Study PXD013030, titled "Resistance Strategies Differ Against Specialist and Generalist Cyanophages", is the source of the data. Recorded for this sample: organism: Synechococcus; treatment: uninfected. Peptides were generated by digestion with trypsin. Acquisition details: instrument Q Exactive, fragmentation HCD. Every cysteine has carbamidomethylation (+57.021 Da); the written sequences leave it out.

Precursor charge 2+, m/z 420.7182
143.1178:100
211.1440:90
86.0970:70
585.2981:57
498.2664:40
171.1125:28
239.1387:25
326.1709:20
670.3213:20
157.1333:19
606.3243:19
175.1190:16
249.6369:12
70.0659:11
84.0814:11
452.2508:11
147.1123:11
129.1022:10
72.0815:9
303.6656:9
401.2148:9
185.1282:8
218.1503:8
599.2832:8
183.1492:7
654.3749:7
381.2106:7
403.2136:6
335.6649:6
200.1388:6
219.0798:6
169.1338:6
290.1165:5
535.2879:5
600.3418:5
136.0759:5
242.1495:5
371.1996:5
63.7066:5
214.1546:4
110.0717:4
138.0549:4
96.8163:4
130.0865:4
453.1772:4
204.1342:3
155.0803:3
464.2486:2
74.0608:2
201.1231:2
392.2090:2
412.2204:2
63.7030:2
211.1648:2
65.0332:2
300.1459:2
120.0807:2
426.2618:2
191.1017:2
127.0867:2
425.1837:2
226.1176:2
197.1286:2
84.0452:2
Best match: GLAM(ox)AYAK
Confidence in the match: very strong
Next best: nothing close
Modified residues: oxidation on M4
Calculated monoisotopic mass: 839.4211 Da
Mass error: +0.9 ppm
Annotated peaks:
imm(K-NH3) 84.0814
imm(L/I) 86.0970
y1-H2O 129.1022
y1-NH3 130.0865
imm(Y) 136.0759
a2 143.1178
y1 147.1123
b2 171.1125
y2-H2O 200.1388
y2-NH3 201.1231
a3 214.1546
y2 218.1503
b3 242.1495
internal AM(ox)A 290.1165
y5++ 300.1459
y6-CH4SO++ 303.6656
y6++ 335.6649
y3 381.2106
y7++ 392.2090
y4 452.2508
internal AM(ox)AY 453.1772
y5-CH4SO 535.2879
y5 599.2832
y6-CH4SO 606.3243
y6 670.3213